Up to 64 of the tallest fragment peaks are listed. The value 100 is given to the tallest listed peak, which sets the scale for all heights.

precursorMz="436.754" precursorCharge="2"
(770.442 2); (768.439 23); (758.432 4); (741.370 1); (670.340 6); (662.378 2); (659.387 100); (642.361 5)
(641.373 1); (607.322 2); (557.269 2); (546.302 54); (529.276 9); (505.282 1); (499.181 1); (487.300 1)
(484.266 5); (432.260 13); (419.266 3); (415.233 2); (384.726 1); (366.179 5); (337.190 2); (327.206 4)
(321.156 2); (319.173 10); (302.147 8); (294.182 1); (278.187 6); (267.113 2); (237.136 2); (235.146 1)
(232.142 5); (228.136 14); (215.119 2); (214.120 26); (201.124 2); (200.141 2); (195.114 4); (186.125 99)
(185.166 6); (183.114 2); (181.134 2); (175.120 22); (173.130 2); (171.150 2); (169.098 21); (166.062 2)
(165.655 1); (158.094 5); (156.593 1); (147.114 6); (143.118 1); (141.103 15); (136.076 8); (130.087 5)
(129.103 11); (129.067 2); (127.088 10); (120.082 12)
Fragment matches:
y1	175.12
y2	232.14
y3	319.17
y4	432.26
y5	546.30
y6	659.39
b2	214.12
b3	327.21
b6	641.37
y1-NH3	158.09
y3-NH3	302.15
y4-NH3	415.23
y5-NH3	529.28
y6-NH3	642.36
a2	186.13
internal LS-CO	173.13
internal LS-H2O	183.11
internal IN-CO	200.14
internal LS	201.12
internal IN	228.14
First choice: NVINLSGR
Conf.: very strong
Modifications: none | Chemical formula: C36H65N13O12 | Matched intensity: 67% | Bonds covered: 6 of 7 | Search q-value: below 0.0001 | Order not shown by the fragments: N1-V2

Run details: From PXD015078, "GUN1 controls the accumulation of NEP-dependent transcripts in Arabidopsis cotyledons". Organism of origin: Arabidopsis thaliana. The proteins underwent trypsin digestion. Instrument for these spectra: Q Exactive.